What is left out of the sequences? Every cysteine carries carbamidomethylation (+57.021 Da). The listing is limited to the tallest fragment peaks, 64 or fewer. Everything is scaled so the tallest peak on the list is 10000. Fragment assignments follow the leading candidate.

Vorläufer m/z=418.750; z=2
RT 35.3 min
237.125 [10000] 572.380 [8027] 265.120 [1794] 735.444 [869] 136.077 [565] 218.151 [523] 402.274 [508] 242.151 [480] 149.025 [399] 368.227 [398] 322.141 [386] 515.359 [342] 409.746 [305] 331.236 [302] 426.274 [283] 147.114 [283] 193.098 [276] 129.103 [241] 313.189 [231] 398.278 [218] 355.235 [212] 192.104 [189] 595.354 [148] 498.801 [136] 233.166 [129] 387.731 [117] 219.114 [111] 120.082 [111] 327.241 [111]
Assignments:
- 129.10: y1-H2O
- 136.08: imm. Y
- 147.11: y1
- 218.15: y2
- 237.13: a2
- 242.15: int GLA
- 265.12: b2
- 322.14: b3
- 331.24: y3
- 355.24: int GLAL
- 368.23: y7 2+
- 402.27: y4
- 409.75: p-H2O 2+
- 515.36: y5
- 572.38: y6
- 735.44: y7
Peptide: TYGLALAK
Probability: 99%
PTMs: none; Calculated monoisotopic mass: 835.4804 Da; Share of listed intensity explained: 91%; Protein match: Transketolase-like protein 2 (TKTL2, Q9H0I9); Precursor neutral mass: 835.485 Da; Stretches of unproven order: none

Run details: The sample under study is from Homo sapiens. The peptides result from digestion with trypsin. Acquired with HCD fragmentation.